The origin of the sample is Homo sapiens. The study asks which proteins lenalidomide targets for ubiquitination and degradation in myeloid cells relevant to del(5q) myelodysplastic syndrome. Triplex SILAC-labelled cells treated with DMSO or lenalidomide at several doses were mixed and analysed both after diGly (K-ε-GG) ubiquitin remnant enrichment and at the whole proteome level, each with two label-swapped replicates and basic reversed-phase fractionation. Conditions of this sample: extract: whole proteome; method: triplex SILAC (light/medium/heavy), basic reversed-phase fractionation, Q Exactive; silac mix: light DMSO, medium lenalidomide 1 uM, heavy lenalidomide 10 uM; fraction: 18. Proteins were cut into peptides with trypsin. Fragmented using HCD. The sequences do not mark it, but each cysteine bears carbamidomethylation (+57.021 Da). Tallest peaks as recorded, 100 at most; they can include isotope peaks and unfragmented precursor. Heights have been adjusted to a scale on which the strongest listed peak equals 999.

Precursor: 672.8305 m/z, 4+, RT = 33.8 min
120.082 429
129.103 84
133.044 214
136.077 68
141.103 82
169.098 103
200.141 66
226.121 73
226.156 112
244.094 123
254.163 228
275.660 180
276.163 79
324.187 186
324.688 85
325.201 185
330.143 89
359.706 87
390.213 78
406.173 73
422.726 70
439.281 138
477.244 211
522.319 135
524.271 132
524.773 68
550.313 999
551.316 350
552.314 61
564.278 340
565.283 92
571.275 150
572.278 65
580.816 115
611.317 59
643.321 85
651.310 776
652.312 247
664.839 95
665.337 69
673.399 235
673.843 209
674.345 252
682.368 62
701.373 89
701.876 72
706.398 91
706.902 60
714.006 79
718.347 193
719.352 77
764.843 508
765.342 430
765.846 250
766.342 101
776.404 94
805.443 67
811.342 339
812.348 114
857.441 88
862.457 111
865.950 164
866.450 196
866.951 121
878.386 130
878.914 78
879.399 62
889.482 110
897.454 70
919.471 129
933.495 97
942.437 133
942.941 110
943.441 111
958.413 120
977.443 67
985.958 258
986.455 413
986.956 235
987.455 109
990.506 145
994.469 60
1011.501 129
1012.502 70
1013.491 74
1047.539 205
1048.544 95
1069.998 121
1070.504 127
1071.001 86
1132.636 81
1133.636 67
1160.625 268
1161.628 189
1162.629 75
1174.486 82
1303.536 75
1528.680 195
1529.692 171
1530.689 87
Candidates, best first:
  RPAPQPASGANIPKESEFCSSSNTR, 99%
Mods: only the fixed ones
Precursor mass error: +7.7 ppm
Share of listed intensity explained: 80%
Bonds covered: 18 of 24
Measured neutral mass: 2687.293 Da
Residues whose order the peaks leave open: R1-P2, P4-Q5, P13-K14, S16-E17, N23-R25
Fragment annotation:
550.313 b5+
651.310 y6+
764.843 y13++
765.342 y13++ M+1
120.082 immonium F
986.455 y18++ M+1
551.316 b5+ M+1
564.278 y5+
811.342 y7+
1160.625 b12+
985.958 y18++
765.846 y13++ M+2
652.312 y6+ M+1
986.956 y18++ M+2
254.163 b2+
133.044 immonium C(cam)
477.244 y4+
1047.539 b11+
866.450 b17++ M+1
1528.680 y13+
718.347 int(PKESEF)
1161.628 b12+ M+1
324.187 b6++
325.201 b3+
275.660 b5++
1529.692 y13+ M+1
865.950 b17++
571.275 int(PKESE)
522.319 a5+
942.437 y17++
524.271 b11++
1070.504 y20++ M+1
1069.998 y20++
866.951 b17++ M+2
958.413 y8+
580.816 b12++
812.348 y7+ M+1
226.156 int(PK)
862.457 b9+
943.441 y17++ M+2
942.941 y17++ M+1
987.455 y18++ M+3
169.098 int(PA)
766.342 y13++ M+3
933.495 b10+
1048.544 b11+ M+1
565.283 y5+ M+1
701.373 b7-NH3+
330.143 int(SGAN)
857.441 b17-NH3++
1530.689 y13+ M+2
359.706 b7++
1071.001 y20++ M+2
324.688 b6++ M+1
1174.486 y10+
141.103 int(PA-CO)
1132.636 a12+
276.163 b5++ M+1
390.213 y3+
719.352 int(PKESEF) M+1
1303.536 y11+
1162.629 b12+ M+2
406.173 y7++
226.121 int(PQ)
422.726 b9-H2O++
524.773 b11++ M+1
977.443 y18-NH3++
805.443 b8+
1133.636 a12+ M+1
572.278 int(PKESE) M+1